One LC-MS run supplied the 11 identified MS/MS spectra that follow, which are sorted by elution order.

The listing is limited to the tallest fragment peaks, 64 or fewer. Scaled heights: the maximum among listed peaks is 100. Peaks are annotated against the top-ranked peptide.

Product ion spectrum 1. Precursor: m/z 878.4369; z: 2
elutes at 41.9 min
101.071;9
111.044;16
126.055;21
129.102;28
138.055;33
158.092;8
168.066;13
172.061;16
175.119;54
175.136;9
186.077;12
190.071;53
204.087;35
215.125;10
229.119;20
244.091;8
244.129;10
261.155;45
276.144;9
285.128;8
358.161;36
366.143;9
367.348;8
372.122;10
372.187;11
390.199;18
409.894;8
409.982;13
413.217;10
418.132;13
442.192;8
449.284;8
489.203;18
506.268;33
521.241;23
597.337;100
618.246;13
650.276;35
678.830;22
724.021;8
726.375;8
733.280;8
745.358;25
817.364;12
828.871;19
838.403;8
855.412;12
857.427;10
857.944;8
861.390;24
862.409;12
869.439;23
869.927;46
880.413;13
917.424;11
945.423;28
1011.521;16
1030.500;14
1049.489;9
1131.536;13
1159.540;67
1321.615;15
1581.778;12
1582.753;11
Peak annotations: 175.119 (y1 +R); 597.337 (y5); 726.375 (y6 +E); 855.412 (y7 +E); 1011.521 (y8 +R); 506.268 (y8²⁺); 678.830 (y11²⁺ +MVD); 745.358 (b7); 1030.500 (b9 +RE); 1159.540 (b10 +E); 1581.778 (b14); 158.092 (y1-NH3); 838.403 (y7-NH3); 869.439 (precursor-H2O²⁺); 869.927 (precursor-NH3²⁺)
Proposed sequence: KAAEMVDREEPPVER
Confidence: 90%
Also possible: -
Formula: C73H122N22O26S; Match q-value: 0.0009; Measured neutral mass: 1754.859 Da

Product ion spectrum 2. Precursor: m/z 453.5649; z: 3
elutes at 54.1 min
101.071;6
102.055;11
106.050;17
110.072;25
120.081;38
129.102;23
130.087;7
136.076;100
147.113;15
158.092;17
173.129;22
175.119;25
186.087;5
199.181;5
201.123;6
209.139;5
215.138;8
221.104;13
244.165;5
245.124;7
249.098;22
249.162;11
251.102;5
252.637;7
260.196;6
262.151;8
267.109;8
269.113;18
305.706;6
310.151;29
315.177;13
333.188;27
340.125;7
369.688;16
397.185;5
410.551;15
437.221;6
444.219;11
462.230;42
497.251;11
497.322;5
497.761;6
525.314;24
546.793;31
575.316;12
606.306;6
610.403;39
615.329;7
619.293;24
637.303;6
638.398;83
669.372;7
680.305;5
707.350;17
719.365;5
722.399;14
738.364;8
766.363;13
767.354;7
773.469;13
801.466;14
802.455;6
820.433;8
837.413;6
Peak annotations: 175.119 (y1 +R); 262.151 (y2 +S); 333.188 (y3 +A); 462.230 (y4 +E); 575.316 (y5 +L); 837.413 (y7 +DF); 546.793 (y9²⁺ +VR); 615.329 (y10²⁺ +H); 410.551 (y10³⁺); 267.109 (b2 +EH); 637.303 (b5 +VRD); 158.092 (y1-NH3); 245.124 (y2-NH3); 315.177 (y3-H2O); 444.219 (y4-H2O); 249.098 (b2-H2O); 252.637 (b4-H2O²⁺); 619.293 (b5-H2O); 310.151 (b5-H2O²⁺); 766.363 (b6-H2O); 767.354 (b6-NH3); 102.055 (a1); 110.072 (imm H); 120.081 (imm F)
Proposed sequence: EHVRDFLEASR
Confidence: 99%
Also possible: -
Formula: C58H91N19O19; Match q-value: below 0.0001; Measured neutral mass: 1357.673 Da

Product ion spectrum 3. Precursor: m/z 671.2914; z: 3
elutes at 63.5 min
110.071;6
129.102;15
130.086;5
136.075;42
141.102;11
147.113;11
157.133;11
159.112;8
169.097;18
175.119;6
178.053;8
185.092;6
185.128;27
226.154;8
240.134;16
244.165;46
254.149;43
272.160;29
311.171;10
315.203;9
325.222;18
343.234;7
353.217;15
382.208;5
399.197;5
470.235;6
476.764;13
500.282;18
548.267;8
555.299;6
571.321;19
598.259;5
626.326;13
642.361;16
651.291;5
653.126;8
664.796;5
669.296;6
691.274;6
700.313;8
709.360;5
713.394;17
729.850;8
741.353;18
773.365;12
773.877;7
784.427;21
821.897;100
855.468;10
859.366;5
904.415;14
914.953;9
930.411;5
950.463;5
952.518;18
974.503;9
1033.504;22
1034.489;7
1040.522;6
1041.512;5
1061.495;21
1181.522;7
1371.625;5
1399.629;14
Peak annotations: 147.113 (y1 +K); 626.326 (y6); 741.353 (y7 +D); 904.415 (y8 +Y); 1181.522 (y11 +GGY); 129.102 (y1-H2O); 130.086 (y1-NH3); 110.071 (imm H); 136.075 (imm Y)
Proposed sequence: GSNNEDLTGGYYDAGDHVK
Confidence: 90%
Also possible: -
Formula: C84H122N24O34; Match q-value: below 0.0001; Measured neutral mass: 2010.852 Da

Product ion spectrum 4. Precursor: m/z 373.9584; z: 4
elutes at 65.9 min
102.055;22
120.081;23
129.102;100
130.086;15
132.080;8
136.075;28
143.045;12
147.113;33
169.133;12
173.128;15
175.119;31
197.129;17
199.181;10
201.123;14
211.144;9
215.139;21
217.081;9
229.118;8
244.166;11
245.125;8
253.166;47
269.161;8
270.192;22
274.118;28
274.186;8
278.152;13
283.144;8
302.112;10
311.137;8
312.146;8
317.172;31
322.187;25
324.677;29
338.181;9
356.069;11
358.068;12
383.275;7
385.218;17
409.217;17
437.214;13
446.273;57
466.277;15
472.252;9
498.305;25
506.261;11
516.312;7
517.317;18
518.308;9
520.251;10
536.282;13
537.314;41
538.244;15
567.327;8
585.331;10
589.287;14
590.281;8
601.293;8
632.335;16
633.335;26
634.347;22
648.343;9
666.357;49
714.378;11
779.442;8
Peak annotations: 147.113 (y1 +K); 466.277 (y3 +YR); 537.314 (y4 +A); 269.161 (y4²⁺); 666.357 (y5 +E); 779.442 (y6 +I); 270.192 (b2 +LR); 383.275 (b3 +L); 498.305 (b4 +D); 585.331 (b5 +S); 714.378 (b6 +E); 129.102 (y1-H2O); 130.086 (y1-NH3); 648.343 (y5-H2O); 324.677 (y5-H2O²⁺); 253.166 (b2-NH3); 567.327 (b5-H2O); 385.218 (internal-RLD); 472.252 (internal-RLDS); 520.251 (internal-EAYR); 102.055 (imm E); 136.075 (imm Y)
Proposed sequence: LRLDSEIEAYRK
Confidence: 99%
Also possible: -
Formula: C65H109N19O21; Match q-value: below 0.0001; Measured neutral mass: 1491.804 Da

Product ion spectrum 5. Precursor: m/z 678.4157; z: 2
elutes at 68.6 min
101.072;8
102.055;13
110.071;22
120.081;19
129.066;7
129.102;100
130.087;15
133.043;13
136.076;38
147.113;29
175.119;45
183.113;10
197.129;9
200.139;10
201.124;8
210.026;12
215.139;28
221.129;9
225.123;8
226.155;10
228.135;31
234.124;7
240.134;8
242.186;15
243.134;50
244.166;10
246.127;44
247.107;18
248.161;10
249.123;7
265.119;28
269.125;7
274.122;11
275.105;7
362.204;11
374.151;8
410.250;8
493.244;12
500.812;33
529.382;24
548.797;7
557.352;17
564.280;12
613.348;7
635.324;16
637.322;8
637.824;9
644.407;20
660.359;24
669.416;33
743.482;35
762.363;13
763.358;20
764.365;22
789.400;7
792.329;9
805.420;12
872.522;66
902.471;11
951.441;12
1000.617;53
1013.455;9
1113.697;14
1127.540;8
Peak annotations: 175.119 (y1 +R); 529.382 (y4 +IIK); 644.407 (y5 +D); 743.482 (y6 +V); 872.522 (y7 +E); 1000.617 (y8 +K); 500.812 (y8²⁺); 1113.697 (y9 +I); 557.352 (y9²⁺); 243.134 (b2 +EL); 613.348 (b5 +IKE); 225.123 (b2-H2O); 102.055 (a1); 215.139 (a2); 669.416 (precursor-H2O²⁺)
Proposed sequence: ELIKEVDIIKR
Confidence: 99%
Also possible: -
Formula: C61H110N16O18; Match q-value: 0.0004; Measured neutral mass: 1354.817 Da

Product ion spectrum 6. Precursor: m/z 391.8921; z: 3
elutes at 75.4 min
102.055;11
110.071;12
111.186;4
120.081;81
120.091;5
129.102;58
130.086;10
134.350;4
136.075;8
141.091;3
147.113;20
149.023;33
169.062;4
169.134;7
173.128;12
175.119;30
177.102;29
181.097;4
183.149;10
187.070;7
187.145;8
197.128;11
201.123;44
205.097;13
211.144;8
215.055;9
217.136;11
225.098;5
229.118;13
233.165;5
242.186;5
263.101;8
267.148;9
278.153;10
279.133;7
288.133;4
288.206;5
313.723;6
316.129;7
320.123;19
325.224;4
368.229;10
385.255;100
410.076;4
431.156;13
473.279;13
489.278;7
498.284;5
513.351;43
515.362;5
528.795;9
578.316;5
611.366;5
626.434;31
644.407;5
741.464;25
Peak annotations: 175.119 (y1 +R); 288.206 (y2 +I); 385.255 (y3 +P); 513.351 (y4 +K); 626.434 (y5 +L); 313.723 (y5²⁺); 741.464 (y6 +D); 473.279 (y8²⁺ +GF); 229.118 (b2 +VE); 368.229 (y3-NH3); 528.795 (y9-H2O²⁺); 201.123 (a2); 169.062 (internal-EG-H2O); 177.102 (internal-GF-CO); 183.149 (internal-PI-CO); 187.070 (internal-EG); 205.097 (internal-GF); 211.144 (internal-PI); 242.186 (internal-LK); 263.101 (internal-FD); 320.123 (internal-GFD); 102.055 (imm E); 120.081 (imm F)
Proposed sequence: VEGFDLKPIR
Confidence: 99%
Also possible: -
Formula: C54H88N14O15; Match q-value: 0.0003; Measured neutral mass: 1172.654 Da

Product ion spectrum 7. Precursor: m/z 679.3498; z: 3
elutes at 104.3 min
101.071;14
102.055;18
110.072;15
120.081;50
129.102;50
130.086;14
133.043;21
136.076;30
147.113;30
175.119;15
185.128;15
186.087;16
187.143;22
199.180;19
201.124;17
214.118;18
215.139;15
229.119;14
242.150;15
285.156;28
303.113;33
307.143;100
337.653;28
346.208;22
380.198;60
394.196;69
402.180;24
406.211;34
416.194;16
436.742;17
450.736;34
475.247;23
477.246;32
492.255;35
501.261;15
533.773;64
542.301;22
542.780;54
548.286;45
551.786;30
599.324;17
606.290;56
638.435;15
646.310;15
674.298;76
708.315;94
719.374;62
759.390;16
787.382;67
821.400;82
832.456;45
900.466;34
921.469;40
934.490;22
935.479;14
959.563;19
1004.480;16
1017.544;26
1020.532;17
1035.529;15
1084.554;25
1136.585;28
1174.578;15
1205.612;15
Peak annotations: 147.113 (y1 +K); 307.143 (y2 +C[Carbamidomethyl]); 406.211 (y3 +V); 477.246 (y4 +A); 548.286 (y5 +A); 708.315 (y6 +C[Carbamidomethyl]); 821.400 (y7 +L); 934.490 (y8 +L); 1035.529 (y9 +T); 1136.585 (y10 +T); 229.119 (b2 +ID); 674.298 (b6); 337.653 (b6²⁺); 787.382 (b7 +L); 394.196 (b7²⁺); 900.466 (b8 +I); 450.736 (b8²⁺); 501.261 (b9²⁺ +T); 551.786 (b10²⁺ +T); 129.102 (y1-H2O); 130.086 (y1-NH3); 492.255 (b9-H2O²⁺); 1084.554 (b10-H2O); 542.780 (b10-H2O²⁺); 599.324 (b11-H2O²⁺); 201.124 (a2); 759.390 (a7); 187.143 (internal-IT-CO); 215.139 (internal-IT); 242.150 (internal-AAV); 303.113 (internal-C[Carbamidomethyl]AA); 402.180 (internal-C[Carbamidomethyl]AAV); 416.194 (internal-LC[Carbamidomethyl]AA); 110.072 (imm H); 133.043 (imm C(cam))
Proposed sequence: IDGHNHLITTLLC[Carbamidomethyl]AAVC[Carbamidomethyl]K
Confidence: 99%
Also possible: -
Formula: C87H146N26O26S2; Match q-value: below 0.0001; Measured neutral mass: 2035.028 Da
Probably mixed in: KVAFTGSTEVGQLIMEGAAK (3+), giving 346.208 (y4); 475.247 (y5); 606.290 (y6); 719.374 (y7); 832.456 (y8); 921.469 (b9); 1017.544 (y10); 1020.532 (b10); 1205.612 (b12)

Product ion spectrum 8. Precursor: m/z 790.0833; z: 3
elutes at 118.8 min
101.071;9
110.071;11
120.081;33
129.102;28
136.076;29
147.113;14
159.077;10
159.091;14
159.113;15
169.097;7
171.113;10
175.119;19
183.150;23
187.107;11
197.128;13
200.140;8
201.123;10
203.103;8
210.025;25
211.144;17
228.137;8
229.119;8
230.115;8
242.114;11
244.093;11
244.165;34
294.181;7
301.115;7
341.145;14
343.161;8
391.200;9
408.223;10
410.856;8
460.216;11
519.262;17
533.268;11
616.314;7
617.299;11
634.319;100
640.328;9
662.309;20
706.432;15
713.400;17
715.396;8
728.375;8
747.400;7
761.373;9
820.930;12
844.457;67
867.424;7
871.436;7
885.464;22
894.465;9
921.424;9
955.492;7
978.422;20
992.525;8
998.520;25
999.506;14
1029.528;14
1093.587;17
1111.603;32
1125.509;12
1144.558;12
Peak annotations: 147.113 (y1 +K); 294.181 (y2 +F); 408.223 (y3 +N); 634.319 (y5 +PE); 747.400 (y6 +L); 844.457 (y7 +P); 1029.528 (y9 +GQ); 1144.558 (y10 +D); 640.328 (b6); 998.520 (b10); 1111.603 (b11 +L); 129.102 (y1-H2O); 391.200 (y3-NH3); 519.262 (y4-H2O); 616.314 (y5-H2O); 617.299 (y5-NH3); 955.492 (y8-NH3); 867.424 (b9-H2O); 1093.587 (b11-H2O); 159.077 (internal-GT); 171.113 (internal-GL); 183.150 (internal-PL-CO); 201.123 (internal-LS); 211.144 (internal-PL); 229.119 (internal-LD); 244.093 (internal-EN); 301.115 (internal-DGQ); 341.145 (internal-PEN); 101.071 (imm Q); 120.081 (imm F)
Proposed sequence: KDPEGLSGTLLLDGQPLPENFK
Confidence: 99%
Also possible: -
Formula: C106H170N26O35; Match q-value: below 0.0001; Measured neutral mass: 2367.228 Da

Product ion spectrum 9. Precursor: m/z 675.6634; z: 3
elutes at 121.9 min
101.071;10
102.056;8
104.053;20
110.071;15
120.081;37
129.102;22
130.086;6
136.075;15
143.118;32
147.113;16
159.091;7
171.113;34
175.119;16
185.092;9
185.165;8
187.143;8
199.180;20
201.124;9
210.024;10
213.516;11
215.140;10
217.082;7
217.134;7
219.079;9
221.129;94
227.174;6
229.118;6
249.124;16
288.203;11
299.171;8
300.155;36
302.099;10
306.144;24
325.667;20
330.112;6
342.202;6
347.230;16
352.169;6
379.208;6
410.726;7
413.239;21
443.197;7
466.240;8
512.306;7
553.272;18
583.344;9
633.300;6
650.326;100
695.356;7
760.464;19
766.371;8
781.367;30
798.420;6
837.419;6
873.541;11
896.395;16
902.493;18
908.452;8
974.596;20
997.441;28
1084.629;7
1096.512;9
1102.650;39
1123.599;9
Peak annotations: 175.119 (y1 +R); 379.208 (y3 +FG); 466.240 (y4 +S); 553.272 (y5 +S); 650.326 (y6 +P); 325.667 (y6²⁺); 781.367 (y7 +M); 896.395 (y8 +D); 997.441 (y9 +T); 1096.512 (y10 +V); 171.113 (b2 +AV); 300.155 (b3 +E); 413.239 (b4 +I); 512.306 (b5 +V); 583.344 (b6 +A); 633.300 (y6-NH3); 143.118 (a2); 185.092 (internal-PS); 201.124 (internal-VT); 217.082 (internal-TD); 219.079 (internal-SM); 229.118 (internal-VE); 299.171 (internal-VAQ); 342.202 (internal-VEI); 101.071 (imm Q); 102.056 (imm E); 104.053 (imm M); 120.081 (imm F)
Proposed sequence: AVEIVAQSMVTDMPSSFGR
Confidence: 99%
Also possible: -
Formula: C86H141N23O29S2; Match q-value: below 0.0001; Measured neutral mass: 2023.968 Da

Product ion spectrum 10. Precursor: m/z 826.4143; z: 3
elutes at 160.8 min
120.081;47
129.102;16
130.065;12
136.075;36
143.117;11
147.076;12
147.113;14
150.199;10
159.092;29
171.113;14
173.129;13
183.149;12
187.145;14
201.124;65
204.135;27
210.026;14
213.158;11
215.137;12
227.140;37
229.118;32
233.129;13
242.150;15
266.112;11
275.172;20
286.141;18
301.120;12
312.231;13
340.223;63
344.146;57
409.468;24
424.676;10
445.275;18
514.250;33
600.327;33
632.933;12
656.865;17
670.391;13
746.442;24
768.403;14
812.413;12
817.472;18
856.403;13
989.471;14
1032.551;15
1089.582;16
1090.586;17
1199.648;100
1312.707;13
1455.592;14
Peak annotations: 147.113 (y1 +K); 204.135 (y2 +G); 275.172 (y3 +A); 445.275 (y5 +GL); 746.442 (y8 +TSL); 817.472 (y9 +A); 1032.551 (y11 +TN); 1089.582 (y12 +G); 229.118 (b2 +DL); 344.146 (b3 +D); 514.250 (b5 +LG); 129.102 (y1-H2O); 1199.648 (y13-H2O); 600.327 (y13-H2O²⁺); 201.124 (a2); 143.117 (internal-LG-CO); 171.113 (internal-LG); 242.150 (internal-IQ); 286.141 (internal-DLG); 159.092 (imm W); 1090.586 (y12 13C)
Proposed sequence: DLDLGIQMSWTQGTNATSLGLAGK
Confidence: 90%
Also possible: -
Formula: C106H173N29O37S; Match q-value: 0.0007; Measured neutral mass: 2476.221 Da

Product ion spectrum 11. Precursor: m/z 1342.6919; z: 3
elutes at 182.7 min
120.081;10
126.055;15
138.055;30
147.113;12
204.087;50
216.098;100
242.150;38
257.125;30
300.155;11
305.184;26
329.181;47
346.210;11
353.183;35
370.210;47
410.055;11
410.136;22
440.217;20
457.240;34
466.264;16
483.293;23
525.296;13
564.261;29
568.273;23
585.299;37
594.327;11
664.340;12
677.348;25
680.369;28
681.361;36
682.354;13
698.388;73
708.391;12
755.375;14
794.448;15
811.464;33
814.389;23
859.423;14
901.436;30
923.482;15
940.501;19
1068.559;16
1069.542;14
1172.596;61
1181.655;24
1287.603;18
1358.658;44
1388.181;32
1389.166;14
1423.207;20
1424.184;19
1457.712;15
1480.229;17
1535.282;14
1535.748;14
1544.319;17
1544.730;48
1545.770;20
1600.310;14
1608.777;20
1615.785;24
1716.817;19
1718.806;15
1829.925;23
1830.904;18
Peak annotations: 147.113 (y1 +K); 305.184 (y3 +SA); 564.261 (y6 +GSD); 677.348 (y7 +L); 814.389 (y8 +H); 901.436 (y9 +S); 1172.596 (y12 +GTL); 1287.603 (y13 +D); 1358.658 (y14 +A); 1457.712 (y15 +V); 1544.730 (y16 +S); 1615.785 (y17 +A); 1716.817 (y18 +T); 1829.925 (y19 +L); 1423.207 (y29²⁺); 216.098 (b2 +SQ); 329.181 (b3 +I); 457.240 (b4 +Q); 585.299 (b5 +Q); 698.388 (b6 +L); 811.464 (b7 +I); 940.501 (b8 +E); 1068.559 (b9 +Q); 1181.655 (b10 +L); 1535.282 (y31-NH3²⁺); 440.217 (b4-NH3); 568.273 (b5-NH3); 680.369 (b6-H2O); 681.361 (b6-NH3); 794.448 (b7-NH3); 923.482 (b8-NH3); 242.150 (internal-QI); 257.125 (internal-QQ); 370.210 (internal-QIQ); 483.293 (internal-IQQL)
Proposed sequence: SQIQQLIEQLASATNEESIILTASVADGTLSHLGSDSAK
Confidence: 99%
Also possible: -
Formula: C170H285N47O65; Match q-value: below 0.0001; Measured neutral mass: 4025.054 Da

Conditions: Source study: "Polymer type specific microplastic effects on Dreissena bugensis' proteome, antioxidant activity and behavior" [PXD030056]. The sample material stems from Dreissena rostriformis bugensis. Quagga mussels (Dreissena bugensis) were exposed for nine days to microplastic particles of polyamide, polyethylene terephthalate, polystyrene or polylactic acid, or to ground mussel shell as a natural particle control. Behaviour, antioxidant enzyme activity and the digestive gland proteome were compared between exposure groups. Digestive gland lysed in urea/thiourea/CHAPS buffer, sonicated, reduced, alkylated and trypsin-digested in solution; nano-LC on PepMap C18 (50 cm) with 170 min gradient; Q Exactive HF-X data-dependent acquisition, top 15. The sample: material: digestive gland. Protease used: trypsin. MS/MS acquired on Q Exactive HF-X.